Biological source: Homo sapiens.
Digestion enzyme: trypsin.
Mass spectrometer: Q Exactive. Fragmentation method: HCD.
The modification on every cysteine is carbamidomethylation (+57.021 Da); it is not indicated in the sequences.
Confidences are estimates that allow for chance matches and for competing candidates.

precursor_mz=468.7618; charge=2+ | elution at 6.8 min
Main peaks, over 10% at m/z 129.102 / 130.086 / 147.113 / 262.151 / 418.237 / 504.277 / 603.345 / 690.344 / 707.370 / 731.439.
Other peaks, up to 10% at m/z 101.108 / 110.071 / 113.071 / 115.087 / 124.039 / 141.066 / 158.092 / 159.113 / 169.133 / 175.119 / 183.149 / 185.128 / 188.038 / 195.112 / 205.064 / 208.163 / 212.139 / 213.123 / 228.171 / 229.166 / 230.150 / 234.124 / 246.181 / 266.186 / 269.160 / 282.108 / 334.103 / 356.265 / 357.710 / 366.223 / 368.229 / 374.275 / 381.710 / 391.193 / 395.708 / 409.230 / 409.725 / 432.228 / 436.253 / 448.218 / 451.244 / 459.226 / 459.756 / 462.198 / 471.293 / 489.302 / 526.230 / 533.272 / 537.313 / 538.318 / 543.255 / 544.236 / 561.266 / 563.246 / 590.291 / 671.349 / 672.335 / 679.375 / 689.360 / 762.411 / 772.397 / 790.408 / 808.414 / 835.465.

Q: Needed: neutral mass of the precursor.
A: Neutral mass: 935.509 Da; formula: (m/z − 1.00728) × 2.

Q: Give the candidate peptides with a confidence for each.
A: TKW(diox)DKVK (strong)

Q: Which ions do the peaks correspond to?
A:
129.10: y1-H2O
707.37: y5
147.11: y1
690.34: y5-NH3
130.09: y1-NH3
418.24: y6 2+
212.14: b2-H2O
561.27: W(diox)DKV internal
230.15: b2
459.76: precursor-H2O 2+
772.40: b6-H2O
790.41: b6
689.36: y5-H2O
246.18: y2
374.28: y3
563.25: b4
462.20: KW(diox)D internal
489.30: y4
835.47: y6
448.22: b3
409.73: y6-NH3 2+
409.23: y6-H2O 2+
228.17: y2-H2O
762.41: a6
213.12: b2-NH3
395.71: b6 2+
356.27: y3-H2O
590.29: KW(diox)DK internal
471.29: y4-H2O
101.11: K immonium

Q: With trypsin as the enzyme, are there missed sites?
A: n = 2; after K2 and K5.

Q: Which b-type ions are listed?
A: b2, b3, b4 and b6.